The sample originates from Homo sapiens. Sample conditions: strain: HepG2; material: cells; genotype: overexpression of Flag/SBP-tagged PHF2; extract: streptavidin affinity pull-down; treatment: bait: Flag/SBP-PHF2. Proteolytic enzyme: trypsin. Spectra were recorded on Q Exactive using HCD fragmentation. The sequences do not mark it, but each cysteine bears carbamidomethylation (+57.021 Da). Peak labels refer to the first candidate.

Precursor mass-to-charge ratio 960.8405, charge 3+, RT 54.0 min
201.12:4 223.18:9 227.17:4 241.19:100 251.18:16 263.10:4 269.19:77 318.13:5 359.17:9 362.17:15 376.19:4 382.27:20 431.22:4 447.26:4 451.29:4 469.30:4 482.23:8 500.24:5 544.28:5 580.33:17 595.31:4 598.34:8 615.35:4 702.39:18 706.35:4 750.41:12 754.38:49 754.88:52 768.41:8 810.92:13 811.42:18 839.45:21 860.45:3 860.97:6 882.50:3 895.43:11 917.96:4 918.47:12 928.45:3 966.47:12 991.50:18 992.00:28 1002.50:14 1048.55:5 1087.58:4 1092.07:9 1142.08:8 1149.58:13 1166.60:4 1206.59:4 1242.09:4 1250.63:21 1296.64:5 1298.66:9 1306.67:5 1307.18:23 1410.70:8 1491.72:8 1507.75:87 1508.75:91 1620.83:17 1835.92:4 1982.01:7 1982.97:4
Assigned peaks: 201.12 [internal LS]; 227.17 [internal IL]; 241.19 [a2]; 251.18 [b2-H2O]; 263.10 [internal FD]; 269.19 [b2]; 318.13 [internal SET]; 359.17 [internal PNF]; 362.17 [internal FDV]; 376.19 [internal IFD]; 382.27 [b3]; 431.22 [internal LSET]; 451.29 [b4-H2O]; 469.30 [b4]; 580.33 [b5-H2O]; 615.35 [y5]; 702.39 [y6]; 754.38 [y12++]; 754.88 [y12++ iso1]; 768.41 [b7-H2O]; 810.92 [y13++]; 811.42 [y13++ iso1]; 839.45 [y7]; 860.45 [y14++]; 917.96 [y15++]; 991.50 [y16++]; 992.00 [y16++ iso1]; 1142.08 [y19++]; 1149.58 [y9]; 1206.59 [y20++]; 1296.64 [y10]; 1306.67 [y22++]; 1410.70 [y11]; 1507.75 [y12]; 1508.75 [y12 iso1]; 1620.83 [y13]; 1982.01 [y16]
What it could be: {"[+42.0106]-LILSETSIFDVLPNFFYHSNQVVR": 0.85}
Mods: acetylation on the N-terminus; Molecular formula: C135H202N32O38; Monoisotopic mass: 2879.4858 Da; Share of listed intensity explained: 78%; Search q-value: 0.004; Source protein: Acetyl-CoA carboxylase 1 (ACACA, Q13085); Species: Homo sapiens; Neutral mass: 2879.500 Da